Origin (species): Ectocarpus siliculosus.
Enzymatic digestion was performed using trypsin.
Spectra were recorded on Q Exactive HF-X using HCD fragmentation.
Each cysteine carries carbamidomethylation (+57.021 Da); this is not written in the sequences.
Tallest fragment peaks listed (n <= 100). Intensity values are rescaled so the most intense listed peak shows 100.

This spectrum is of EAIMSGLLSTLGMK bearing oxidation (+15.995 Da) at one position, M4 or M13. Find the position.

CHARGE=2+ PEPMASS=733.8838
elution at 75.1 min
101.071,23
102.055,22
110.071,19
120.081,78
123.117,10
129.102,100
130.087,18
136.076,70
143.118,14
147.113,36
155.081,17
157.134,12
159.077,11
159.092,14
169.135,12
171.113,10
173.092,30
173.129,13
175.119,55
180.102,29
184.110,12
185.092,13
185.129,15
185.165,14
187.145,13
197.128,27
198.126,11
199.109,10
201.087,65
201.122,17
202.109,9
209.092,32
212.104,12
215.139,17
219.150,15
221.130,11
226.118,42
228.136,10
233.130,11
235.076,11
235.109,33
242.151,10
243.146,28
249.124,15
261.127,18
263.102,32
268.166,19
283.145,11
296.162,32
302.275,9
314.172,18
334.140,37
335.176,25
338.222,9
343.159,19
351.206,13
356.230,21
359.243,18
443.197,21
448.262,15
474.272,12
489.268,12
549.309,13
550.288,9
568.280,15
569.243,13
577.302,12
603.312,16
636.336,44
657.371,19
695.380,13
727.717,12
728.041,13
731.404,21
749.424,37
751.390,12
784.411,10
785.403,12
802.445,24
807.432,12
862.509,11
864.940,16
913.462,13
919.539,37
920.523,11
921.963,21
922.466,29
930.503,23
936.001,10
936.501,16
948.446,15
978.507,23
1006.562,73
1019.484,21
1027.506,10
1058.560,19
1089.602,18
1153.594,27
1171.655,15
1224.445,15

It is M4, and not M13, that fits y6 at 636.336, y7 at 749.424 and y10 at 1006.562. With the modification at M4, the peptide reads EAIM[Oxidation]SGLLSTLGMK.

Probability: 0.99
Assigned peaks:
mz,ion
102.055,a1
129.102,y1-H2O
130.087,y1-NH3
147.113,y1
173.092,a2
201.087,b2
261.127,y2-NH3
296.162,b3-H2O
314.172,b3
335.176,y3
443.197,b4-H2O
448.262,y4
549.309,y5
577.302,y11²⁺
636.336,y6
749.424,y7
862.509,y8
919.539,y9
1006.562,y10
1089.602,y11-CH4SO
1153.594,y11